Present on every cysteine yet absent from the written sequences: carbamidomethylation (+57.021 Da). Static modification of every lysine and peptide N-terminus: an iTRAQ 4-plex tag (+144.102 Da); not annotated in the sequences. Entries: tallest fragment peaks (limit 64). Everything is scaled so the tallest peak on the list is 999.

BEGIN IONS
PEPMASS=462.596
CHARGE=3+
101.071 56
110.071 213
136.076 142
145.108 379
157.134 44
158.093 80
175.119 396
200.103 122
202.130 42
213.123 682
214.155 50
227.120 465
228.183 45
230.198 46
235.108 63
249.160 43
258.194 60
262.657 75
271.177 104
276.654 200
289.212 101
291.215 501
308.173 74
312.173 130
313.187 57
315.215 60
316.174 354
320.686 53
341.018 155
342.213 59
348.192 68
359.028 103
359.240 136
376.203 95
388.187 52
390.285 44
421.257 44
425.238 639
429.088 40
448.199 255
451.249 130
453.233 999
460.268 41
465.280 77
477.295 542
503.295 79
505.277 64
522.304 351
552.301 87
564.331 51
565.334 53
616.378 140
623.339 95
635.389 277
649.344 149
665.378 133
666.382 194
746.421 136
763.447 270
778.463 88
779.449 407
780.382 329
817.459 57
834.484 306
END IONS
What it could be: {"GGGHVAQIYAIR": 0.99}
Modifications: only the fixed ones; Elemental formula: C59[13C]3H100N19[15N]O16; Bond coverage: 9 of 11; Precursor neutral mass: 1384.766 Da; Stretches of unproven order: A10-I11
What each peak is: imm. Q at 101.071, imm. H at 110.071, imm. Y at 136.076, tag ion at 145.108, y1-NH3 at 158.093, y1 at 175.119, internal AQ at 200.103, b1 at 202.130, b4(2+) at 227.120, internal YA at 235.108, y2-NH3 at 271.177, b5(2+) at 276.654, internal HVA at 308.173, b6(2+) at 312.173, internal AQI at 313.187, b3 at 316.174, y3-NH3 at 342.213, internal IYA at 348.192, y3 at 359.240, b7(2+) at 376.203, a4 at 425.238, b4 at 453.233, y4-NH3 at 505.277, y4 at 522.304, b5 at 552.301, b6 at 623.339, y5 at 635.389, y6-NH3 at 746.421, y6 at 763.447, y7-NH3 at 817.459, y7 at 834.484

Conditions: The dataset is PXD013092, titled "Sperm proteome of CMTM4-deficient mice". The biological material was derived from Mus musculus. Conditions of this sample: material: sperm; itraq mix: Cmtm4 knockout and wild type. The sample was digested using trypsin. Data acquired on Q Exactive.